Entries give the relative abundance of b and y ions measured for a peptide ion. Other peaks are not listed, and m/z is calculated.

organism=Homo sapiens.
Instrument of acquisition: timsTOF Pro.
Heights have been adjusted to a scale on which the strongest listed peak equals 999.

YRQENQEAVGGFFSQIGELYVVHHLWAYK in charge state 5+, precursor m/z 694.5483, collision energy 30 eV
346.162=449 [b5++],
409.221=954 [y6++],
410.191=786 [b6++],
448.230=348 [b3],
474.712=606 [b7++],
510.231=471 [b8++],
576.819=123 [y9++],
577.273=864 [b4],
658.351=999 [y10++],
680.377=920 [y5],
690.321=707 [b12++],
691.316=348 [b5],
714.893=842 [y11++],
807.925=415 [y13++],
817.436=225 [y6],
819.374=112 [b6],
864.467=539 [y14++],
948.417=404 [b7],
954.494=393 [y7],
972.012=528 [y16++],
1019.454=494 [b8],
1045.547=359 [y17++],
1053.563=225 [y8],
1152.631=202 [y9],
1176.102=202 [y20++],
1232.565=225 [b11],
1526.702=123 [b13],
1614.843=101 [y13]

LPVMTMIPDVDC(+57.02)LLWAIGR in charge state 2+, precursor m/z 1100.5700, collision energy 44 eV
416.262=457 [y4],
441.253=500 [b4],
542.301=141 [b5],
602.341=267 [y5],
673.341=436 [b6],
786.425=366 [b7],
828.509=408 [y7],
988.540=211 [y8],
1097.573=331 [b10],
1103.567=338 [y9],
1202.635=274 [y10],
1414.715=999 [y12],
1598.799=211 [b14]

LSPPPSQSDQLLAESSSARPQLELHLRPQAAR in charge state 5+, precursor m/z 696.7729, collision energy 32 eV
349.706=341 [y6++],
395.229=406 [b4],
406.248=439 [y7++],
474.778=455 [y8++],
492.282=479 [b5],
531.320=999 [y9++],
542.305=187 [y5],
579.314=219 [b6],
595.841=325 [y10++],
707.372=455 [b7],
716.413=422 [y12++],
764.939=382 [y13++],
909.431=89 [b9],
1037.490=609 [b10],
1150.574=179 [b11],
1263.658=422 [b12],
1334.695=333 [b13]

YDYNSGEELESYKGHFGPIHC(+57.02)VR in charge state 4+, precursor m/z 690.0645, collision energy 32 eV
274.187=551 [y2],
279.098=897 [b2],
391.211=781 [y6++],
419.721=512 [y7++],
434.218=282 [y3],
493.255=589 [y8++],
561.785=653 [y9++],
571.277=435 [y4],
590.296=589 [y10++],
654.343=986 [y11++],
735.875=960 [y12++],
779.391=487 [y13++],
781.414=563 [y6],
829.300=359 [b7],
838.435=768 [y7],
843.912=999 [y14++],
886.874=256 [b15++],
900.454=371 [y15++],
964.975=487 [y16++],
985.504=474 [y8],
1029.497=640 [y17++],
1058.007=461 [y18++],
1101.523=794 [y19++],
1122.562=397 [y9],
1158.545=333 [y20++],
1179.584=653 [y10]

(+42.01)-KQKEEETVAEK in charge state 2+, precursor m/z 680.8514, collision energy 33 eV
299.171=907 [b2],
547.309=815 [y5],
556.309=953 [b4],
676.351=768 [y6],
685.352=738 [b5],
805.394=999 [y7],
915.442=707 [b7],
934.436=538 [y8]

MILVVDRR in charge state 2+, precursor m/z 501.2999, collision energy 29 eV
245.132=652 [b2],
331.220=591 [y2],
358.216=695 [b3],
446.247=443 [y3],
457.284=999 [b4],
545.315=174 [y4],
644.384=634 [y5],
671.380=356 [b6],
757.468=235 [y6],
827.481=191 [b7],
870.552=78 [y7]

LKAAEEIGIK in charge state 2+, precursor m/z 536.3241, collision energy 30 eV
317.218=400 [y3],
430.302=358 [y4],
559.345=649 [y5],
642.346=225 [b6],
688.388=92 [y6],
759.425=291 [y7],
830.462=999 [y8]